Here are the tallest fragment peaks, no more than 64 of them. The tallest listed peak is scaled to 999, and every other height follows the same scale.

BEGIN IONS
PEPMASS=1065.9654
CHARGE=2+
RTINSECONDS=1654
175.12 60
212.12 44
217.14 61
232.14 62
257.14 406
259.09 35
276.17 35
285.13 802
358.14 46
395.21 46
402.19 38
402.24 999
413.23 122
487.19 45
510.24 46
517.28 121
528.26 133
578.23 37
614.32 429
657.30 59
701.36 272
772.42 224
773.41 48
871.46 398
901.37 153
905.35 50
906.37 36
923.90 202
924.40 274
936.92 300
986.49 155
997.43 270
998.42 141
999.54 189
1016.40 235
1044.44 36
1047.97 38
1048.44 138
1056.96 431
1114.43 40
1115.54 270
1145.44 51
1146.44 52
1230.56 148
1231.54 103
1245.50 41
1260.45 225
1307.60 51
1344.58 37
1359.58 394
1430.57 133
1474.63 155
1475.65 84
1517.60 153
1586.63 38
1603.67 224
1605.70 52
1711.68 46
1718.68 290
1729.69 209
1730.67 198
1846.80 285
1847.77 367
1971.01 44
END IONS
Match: HFKDEDEDEDVASPDGLGR
How sure: near certain
Other candidates: none
Modified residues: none
Molecular formula: C88H131N25O37
Cleavages seen: 15 of 18
Order not fixed by the main ion series: D6-E7, V11-A12, G16-L17
Interpreted peaks:
  175.12 y1
  232.14 y2
  402.24 y4
  517.28 y5
  614.32 y6
  701.36 y7
  871.46 y9
  986.49 y10
  1115.54 y11
  1230.56 y12
  1474.63 y14
  1603.67 y15
  1718.68 y16
  1846.80 y17
  923.90 y17++
  997.43 y18++
  285.13 b2
  413.23 b3
  528.26 b4
  657.30 b5
  901.37 b7
  1016.40 b8
  1145.44 b9
  1260.45 b10
  1430.57 b12
  1517.60 b13
  1729.69 b15
  1586.63 y15-NH3
  395.21 b3-H2O
  510.24 b4-H2O
  1711.68 b15-H2O
  257.14 a2
  1056.96 precursor-H2O++
  276.17 int. FK
  924.40 y17++ isotope
  1146.44 b9 isotope

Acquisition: Taxonomy: Homo sapiens. The sample: strain: K562; treatment: none (nuclear proteome); extract: nuclear extract, FASP digest; method: label-free, SAX fractionation; fraction: SAX pH 3. Digestion: trypsin. Fragmentation = HCD.